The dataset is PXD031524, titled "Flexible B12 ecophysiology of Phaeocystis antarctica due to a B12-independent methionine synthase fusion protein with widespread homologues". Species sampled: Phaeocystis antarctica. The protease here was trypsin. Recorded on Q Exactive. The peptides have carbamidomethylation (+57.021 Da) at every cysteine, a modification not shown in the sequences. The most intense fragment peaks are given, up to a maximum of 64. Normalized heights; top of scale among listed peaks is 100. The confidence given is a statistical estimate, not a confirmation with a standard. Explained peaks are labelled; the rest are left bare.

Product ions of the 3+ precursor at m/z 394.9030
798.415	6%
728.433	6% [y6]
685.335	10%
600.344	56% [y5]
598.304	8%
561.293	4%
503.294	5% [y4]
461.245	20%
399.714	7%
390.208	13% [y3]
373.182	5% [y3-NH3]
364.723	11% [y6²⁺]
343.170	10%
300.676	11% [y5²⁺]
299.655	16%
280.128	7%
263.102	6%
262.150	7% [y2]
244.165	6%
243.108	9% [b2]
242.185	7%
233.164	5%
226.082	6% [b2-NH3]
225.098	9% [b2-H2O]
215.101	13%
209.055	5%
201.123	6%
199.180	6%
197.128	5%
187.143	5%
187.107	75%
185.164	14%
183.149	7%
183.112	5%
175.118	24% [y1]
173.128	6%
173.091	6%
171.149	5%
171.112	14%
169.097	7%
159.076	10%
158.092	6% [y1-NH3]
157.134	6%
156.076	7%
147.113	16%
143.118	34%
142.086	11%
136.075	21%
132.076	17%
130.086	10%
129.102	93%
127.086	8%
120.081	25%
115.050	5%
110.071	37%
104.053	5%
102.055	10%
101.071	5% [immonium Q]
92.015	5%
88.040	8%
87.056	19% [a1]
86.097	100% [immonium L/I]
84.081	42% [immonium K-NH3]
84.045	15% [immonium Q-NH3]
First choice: NQVLKPIQSR
Confidence: 99%
Mods: none; Theoretical neutral mass: 1181.6881 Da; Matched intensity: 36%; Backbone bonds with an ion: 7 of 9; Source protein: ATP synthase F0 subunit 4 (atp4, G9FIR3); Position in protein: 137-146; Organism: Phaeocystis antarctica; Measured neutral mass: 1181.687 Da